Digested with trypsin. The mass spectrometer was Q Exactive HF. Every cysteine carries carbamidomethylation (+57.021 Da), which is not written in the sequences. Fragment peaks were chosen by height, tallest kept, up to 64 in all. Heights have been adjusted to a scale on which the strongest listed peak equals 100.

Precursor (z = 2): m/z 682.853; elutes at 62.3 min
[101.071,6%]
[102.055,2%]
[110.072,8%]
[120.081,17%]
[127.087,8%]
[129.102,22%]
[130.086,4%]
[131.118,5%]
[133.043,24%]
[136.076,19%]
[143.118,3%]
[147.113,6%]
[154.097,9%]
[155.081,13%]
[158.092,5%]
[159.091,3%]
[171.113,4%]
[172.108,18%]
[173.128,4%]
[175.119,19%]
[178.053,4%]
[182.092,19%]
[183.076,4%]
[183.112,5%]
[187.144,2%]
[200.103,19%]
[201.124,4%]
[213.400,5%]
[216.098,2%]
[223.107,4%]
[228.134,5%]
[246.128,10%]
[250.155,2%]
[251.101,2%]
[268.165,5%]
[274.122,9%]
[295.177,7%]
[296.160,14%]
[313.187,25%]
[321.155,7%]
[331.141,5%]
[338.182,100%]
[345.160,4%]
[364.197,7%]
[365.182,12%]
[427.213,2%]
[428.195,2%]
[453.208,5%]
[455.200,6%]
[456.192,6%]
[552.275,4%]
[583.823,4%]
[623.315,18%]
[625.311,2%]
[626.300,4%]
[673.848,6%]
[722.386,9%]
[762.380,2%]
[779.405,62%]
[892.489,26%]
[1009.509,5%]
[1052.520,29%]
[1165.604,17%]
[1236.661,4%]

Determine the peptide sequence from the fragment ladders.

Charge 2+ and m/z 682.853 put the neutral mass of the precursor at 1363.691 Da.

y series, C-terminal residue first, counted from water plus a proton (19.018):
y1 175.119: +156.101 = R
y2 338.182: +163.063 = Y
y3 453.208: +115.026 = D
y4 552.275: +99.067 = V
y5 623.315: +71.040 = A
y6 722.386: +99.071 = V
y7 779.405: +57.019 = G
y8 892.489: +113.084 = L/I
y9 1052.520: +160.031 = C(+57.02)
y10 1165.604: +113.084 = L/I
Subtract the last y ion from the whole peptide (MH+): 199.09 = a gap that fits A + Q (order open)

From the N-terminus, the b series, with one proton (1.007) as its origin:
b2 200.103: +199.096 = a gap that fits A + Q (order open)
b3 313.187: +113.084 = L/I

These singly charged ions give only part of the sequence: [199.096 Da]LCLGVAVDYR. Leu and Ile weigh the same, so both are written L.

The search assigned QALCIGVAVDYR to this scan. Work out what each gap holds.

QA weighs 199.096, for the gap of 199.096.
Total: 1363.692 Da calculated, 1363.691 Da from the precursor.

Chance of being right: 99%
Interpreted peaks: 101.071 = a(1), 133.043 = C(cam) immonium, 136.076 = Y immonium, 143.118 = IG-28 internal, 158.092 = y(1)-17, 171.113 = IG internal, 172.108 = a(2), 175.119 = y(1), 182.092 = b(2)-18, 183.076 = b(2)-17, 200.103 = b(2), 228.134 = GVA internal, 246.128 = LC-28 internal, 274.122 = LC internal, 295.177 = b(3)-18, 296.160 = b(3)-17, 313.187 = b(3), 321.155 = y(2)-17, 331.141 = CIG internal, 338.182 = y(2), 345.160 = ALC internal, 453.208 = y(3), 456.192 = b(4)-17, 552.275 = y(4), 623.315 = y(5), 625.311 = b(6)-18, 626.300 = b(6)-17, 673.848 = parent-18^2+, 722.386 = y(6), 762.380 = y(7)-17, 779.405 = y(7), 892.489 = y(8), 1009.509 = b(10)-18, 1052.520 = y(9), 1165.604 = y(10)